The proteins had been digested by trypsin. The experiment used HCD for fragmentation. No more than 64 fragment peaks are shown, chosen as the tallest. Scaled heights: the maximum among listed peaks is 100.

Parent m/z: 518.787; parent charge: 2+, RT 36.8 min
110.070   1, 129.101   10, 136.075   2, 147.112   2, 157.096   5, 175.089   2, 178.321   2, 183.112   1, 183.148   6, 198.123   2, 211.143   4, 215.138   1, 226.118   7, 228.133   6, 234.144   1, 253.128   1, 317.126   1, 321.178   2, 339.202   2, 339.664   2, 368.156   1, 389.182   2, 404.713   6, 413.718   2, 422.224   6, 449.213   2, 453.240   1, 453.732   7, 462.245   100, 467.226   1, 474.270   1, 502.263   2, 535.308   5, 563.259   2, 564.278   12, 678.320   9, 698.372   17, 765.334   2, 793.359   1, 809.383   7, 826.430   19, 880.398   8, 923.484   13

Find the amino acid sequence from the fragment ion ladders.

Precursor record: m/z 518.787 | charge 2+ | neutral mass 1035.559 Da.

The y series goes from the C-terminus, and its starting value is water plus a proton (19.018):
y1 147.112: +128.094 = K
y2 234.144: +87.032 = S
y3 321.178: +87.034 = S
y4 422.224: +101.046 = T
y5 535.308: +113.084 = L/I
y6 698.372: +163.064 = Y
y7 826.430: +128.058 = Q
y8 923.484: +97.054 = P
Step from the last y ion to MH+: 113.08 = L/I

b series, N-terminal residue first, counted from a proton (1.007):
b2 211.143: +210.136 = maybe L/I + P; order not shown
b3 339.202: +128.059 = Q
b4 502.263: +163.061 = Y

matched_peptide = LPQYITSSK; calculated_mass = 1035.560 Da. The steps do not tell L from I, so the letters chosen there are not shown by the ladders.

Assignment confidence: 0.99
Marked peaks: 129.101 y1-H2O, 136.075 immonium Y, 147.112 y1, 183.148 a2, 198.123 int. PQ-CO, 211.143 b2, 215.138 int. IT, 226.118 int. PQ, 234.144 y2, 321.178 y3, 339.202 b3, 389.182 int. PQY, 404.713 y7-H2O²⁺, 413.718 y7²⁺, 422.224 y4, 453.240 y8-H2O²⁺, 453.732 y8-NH3²⁺, 462.245 y8²⁺, 474.270 a4, 502.263 b4, 535.308 y5, 698.372 y6, 826.430 y7, 923.484 y8